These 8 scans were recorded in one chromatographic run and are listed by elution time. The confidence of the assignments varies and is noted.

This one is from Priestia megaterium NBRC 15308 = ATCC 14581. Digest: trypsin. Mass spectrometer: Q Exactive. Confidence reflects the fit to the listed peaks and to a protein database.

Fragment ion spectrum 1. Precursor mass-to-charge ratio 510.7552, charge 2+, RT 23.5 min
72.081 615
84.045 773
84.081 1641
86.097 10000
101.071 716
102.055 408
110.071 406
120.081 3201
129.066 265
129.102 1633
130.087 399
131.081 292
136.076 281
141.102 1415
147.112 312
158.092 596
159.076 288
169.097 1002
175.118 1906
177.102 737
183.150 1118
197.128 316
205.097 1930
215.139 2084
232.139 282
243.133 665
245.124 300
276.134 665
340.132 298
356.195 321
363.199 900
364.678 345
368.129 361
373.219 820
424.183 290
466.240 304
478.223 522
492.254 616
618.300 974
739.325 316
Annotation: 147.112 (y1 +K), 424.183 (y4 +SSC), 739.325 (y7 +LSD), 169.097 (b2 +AP), 129.102 (y1-H2O), 130.087 (y1-NH3), 466.240 (y9-H2O 2+), 141.102 (a2), 84.081 (immonium K-NH3), 86.097 (immonium L/I)
Interpretation: APILSDSSCK, low

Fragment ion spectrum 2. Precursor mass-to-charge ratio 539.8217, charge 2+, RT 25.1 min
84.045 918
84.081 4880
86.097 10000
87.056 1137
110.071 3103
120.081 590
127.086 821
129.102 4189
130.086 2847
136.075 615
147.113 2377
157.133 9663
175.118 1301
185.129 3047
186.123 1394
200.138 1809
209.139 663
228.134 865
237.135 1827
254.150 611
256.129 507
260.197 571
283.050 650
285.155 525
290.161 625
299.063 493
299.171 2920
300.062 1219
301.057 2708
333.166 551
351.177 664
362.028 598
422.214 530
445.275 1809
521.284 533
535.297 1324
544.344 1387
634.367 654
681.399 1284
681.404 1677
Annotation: 147.113 (y1 +K), 260.197 (y2 +I), 445.275 (y4 +AN), 544.344 (y5 +V), 681.404 (y6 +H), 185.129 (b2 +AI), 299.171 (b3 +N), 535.297 (b5 +VH), 634.367 (b6 +V), 129.102 (y1-H2O), 130.086 (y1-NH3), 157.133 (a2), 200.138 (internal-IN-CO), 209.139 (internal-VH-CO), 228.134 (internal-IN), 237.135 (internal-VH), 285.155 (internal-VAN), 351.177 (internal-NVH), 422.214 (internal-HVAN), 84.081 (immonium K-NH3), 86.097 (immonium L/I), 87.056 (immonium N), 110.071 (immonium H)
Interpretation: AINVHVANIK, very high
Chemical formula: C48H83N15O13 | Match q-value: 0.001 | Organism: Priestia megaterium

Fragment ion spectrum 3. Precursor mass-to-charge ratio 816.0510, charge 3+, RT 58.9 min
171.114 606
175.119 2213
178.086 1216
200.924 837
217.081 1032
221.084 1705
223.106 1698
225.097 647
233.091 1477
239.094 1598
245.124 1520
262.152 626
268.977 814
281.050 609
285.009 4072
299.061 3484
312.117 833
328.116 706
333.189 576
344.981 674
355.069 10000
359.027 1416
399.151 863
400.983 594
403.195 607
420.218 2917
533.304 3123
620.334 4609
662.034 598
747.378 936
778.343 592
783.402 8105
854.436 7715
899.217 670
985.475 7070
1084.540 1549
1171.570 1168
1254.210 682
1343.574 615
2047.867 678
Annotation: none
Interpretation: no peptide assigned

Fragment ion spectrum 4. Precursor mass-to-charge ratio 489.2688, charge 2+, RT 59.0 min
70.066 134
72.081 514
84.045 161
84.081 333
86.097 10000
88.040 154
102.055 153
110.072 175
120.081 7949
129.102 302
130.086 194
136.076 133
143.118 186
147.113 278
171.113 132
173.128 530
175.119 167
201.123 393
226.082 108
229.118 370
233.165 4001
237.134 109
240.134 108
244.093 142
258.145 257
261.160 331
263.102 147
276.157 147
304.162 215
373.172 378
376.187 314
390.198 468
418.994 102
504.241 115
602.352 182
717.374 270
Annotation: 147.113 (y1 +K), 276.157 (y2 +E), 390.198 (y3 +N), 602.352 (y5 +LV), 717.374 (y6 +D), 261.160 (b2 +LF), 376.187 (b3 +D), 129.102 (y1-H2O), 130.086 (y1-NH3), 258.145 (y2-H2O), 373.172 (y3-NH3), 233.165 (a2), 201.123 (internal-DL-CO), 226.082 (internal-NE-H2O), 229.118 (internal-DL), 244.093 (internal-NE), 263.102 (internal-FD), 72.081 (immonium V), 84.045 (immonium E-H2O), 84.081 (immonium K-NH3), 86.097 (immonium L/I), 88.040 (immonium D), 102.055 (immonium E), 120.081 (immonium F)
Interpretation: LFDLVNEK, moderate

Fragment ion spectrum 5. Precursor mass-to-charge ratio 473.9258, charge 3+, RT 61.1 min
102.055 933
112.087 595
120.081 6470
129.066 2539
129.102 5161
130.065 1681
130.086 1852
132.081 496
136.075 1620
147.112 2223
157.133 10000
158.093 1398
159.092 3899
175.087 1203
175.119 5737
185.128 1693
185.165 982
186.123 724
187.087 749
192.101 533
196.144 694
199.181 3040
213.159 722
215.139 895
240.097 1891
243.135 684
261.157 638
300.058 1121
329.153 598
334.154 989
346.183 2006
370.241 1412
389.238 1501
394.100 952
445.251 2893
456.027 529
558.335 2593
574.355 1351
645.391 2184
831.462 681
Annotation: 147.112 (y1 +K), 389.238 (y3 +LE), 574.355 (y5 +GK), 645.391 (y6 +A), 185.128 (b2 +AL), 129.102 (y1-H2O), 130.086 (y1-NH3), 157.133 (a2), 129.066 (internal-AG), 186.123 (internal-GK), 215.139 (internal-LE-CO), 243.135 (internal-LE), 334.154 (internal-FW), 370.241 (internal-AGKL), 102.055 (immonium E), 120.081 (immonium F), 159.092 (immonium W)
Interpretation: ALEQFWAGKLEK, low; alternatively ALEQFWAGKIEK, low

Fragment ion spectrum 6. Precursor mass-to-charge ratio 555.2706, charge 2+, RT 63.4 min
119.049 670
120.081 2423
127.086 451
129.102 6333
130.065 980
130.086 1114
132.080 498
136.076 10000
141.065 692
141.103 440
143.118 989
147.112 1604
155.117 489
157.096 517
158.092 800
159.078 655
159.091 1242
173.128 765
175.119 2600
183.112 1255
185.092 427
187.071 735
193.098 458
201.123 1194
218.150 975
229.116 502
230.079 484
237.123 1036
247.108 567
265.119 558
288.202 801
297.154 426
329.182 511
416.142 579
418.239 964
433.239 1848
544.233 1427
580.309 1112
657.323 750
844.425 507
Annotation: none
Interpretation: no confident match
Part of the spectrum fits: KDANDIYTYFSQAK, charge 3, m/z 555.27; its peaks: 147.112 (y1), 218.150 (y2), 433.239 (y4), 544.233 (b5), 580.309 (y5), 657.323 (b6), 844.425 (y7)

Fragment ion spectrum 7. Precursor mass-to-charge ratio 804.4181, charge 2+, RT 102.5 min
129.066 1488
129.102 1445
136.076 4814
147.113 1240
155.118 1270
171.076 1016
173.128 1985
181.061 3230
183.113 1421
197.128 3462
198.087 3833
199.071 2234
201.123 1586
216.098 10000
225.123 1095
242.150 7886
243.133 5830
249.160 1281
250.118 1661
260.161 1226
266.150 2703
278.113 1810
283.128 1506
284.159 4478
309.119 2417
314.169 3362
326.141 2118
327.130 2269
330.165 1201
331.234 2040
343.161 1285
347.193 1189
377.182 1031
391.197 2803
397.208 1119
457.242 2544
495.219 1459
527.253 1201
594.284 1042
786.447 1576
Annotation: 260.161 (y2 +QI), 347.193 (y3 +S), 201.123 (b2 +IS), 242.150 (y2-H2O), 243.133 (y2-NH3), 330.165 (y3-NH3), 457.242 (y4-H2O), 183.113 (b2-H2O), 284.159 (b3-H2O), 173.128 (a2), 343.161 (internal-VGDA), 377.182 (internal-VNY), 391.197 (internal-NYI), 136.076 (immonium Y)
Interpretation: ISTVGDAVNYIQSQI, low

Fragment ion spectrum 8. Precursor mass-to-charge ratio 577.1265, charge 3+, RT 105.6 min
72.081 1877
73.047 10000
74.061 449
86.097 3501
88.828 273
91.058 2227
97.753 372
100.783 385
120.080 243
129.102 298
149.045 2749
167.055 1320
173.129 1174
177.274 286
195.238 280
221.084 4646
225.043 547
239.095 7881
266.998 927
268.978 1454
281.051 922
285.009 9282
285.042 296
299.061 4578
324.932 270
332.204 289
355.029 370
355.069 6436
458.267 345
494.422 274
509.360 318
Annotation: none
Interpretation: no reliable match